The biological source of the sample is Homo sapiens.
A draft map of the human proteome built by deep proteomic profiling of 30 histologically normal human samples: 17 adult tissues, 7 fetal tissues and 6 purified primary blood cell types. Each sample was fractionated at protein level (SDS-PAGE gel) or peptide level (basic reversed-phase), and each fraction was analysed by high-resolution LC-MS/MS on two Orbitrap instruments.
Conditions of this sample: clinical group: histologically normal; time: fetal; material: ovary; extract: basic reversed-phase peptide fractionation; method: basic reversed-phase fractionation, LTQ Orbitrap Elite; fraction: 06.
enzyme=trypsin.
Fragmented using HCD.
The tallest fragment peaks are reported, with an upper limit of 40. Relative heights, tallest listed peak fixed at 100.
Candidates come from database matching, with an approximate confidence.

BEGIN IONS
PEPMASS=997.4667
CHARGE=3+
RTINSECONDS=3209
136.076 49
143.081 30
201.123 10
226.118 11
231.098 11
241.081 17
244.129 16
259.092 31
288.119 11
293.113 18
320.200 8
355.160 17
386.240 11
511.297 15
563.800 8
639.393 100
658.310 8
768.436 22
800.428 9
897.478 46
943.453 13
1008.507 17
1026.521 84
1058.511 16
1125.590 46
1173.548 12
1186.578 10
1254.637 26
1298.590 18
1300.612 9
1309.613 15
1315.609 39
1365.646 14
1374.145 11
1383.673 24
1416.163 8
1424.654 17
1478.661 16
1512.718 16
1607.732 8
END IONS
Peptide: (+43.01)-VTEGTIREEQEYEEEVEEEPRPAAK
Chance of being right: 99%
PTMs: carbamylation on the N-terminus; Molecular formula: C125H196N34O51; Precursor error: -0.2 ppm; Backbone bonds with an ion: 16 of 24; Organism: Homo sapiens; Neutral mass: 2989.378 Da; Stretches of unproven order: G4-R7, P20-R21, P22-K25
Marked peaks: Y immonium at 136.076; b1 at 143.081; y2-NH3 at 201.123; b2-H2O at 226.118; int TE at 231.098; int EE-H2O at 241.081; b2 at 244.129; int EE at 259.092; int TEG at 288.119; int EY at 293.113; y6++ at 320.200; b3-H2O at 355.160; y4 at 386.240; y6 at 639.393; b11++ at 658.310; y7 at 768.436; b7 at 800.428; y8 at 897.478; y9-H2O at 1008.507; y9 at 1026.521; b9 at 1058.511; y10 at 1125.590; b10 at 1186.578; y11 at 1254.637; b11-NH3 at 1298.590; y22-H2O++ at 1300.612; y22++ at 1309.613; b11 at 1315.609; y23++ at 1374.145; y12 at 1383.673; y24++ at 1424.654; y13 at 1512.718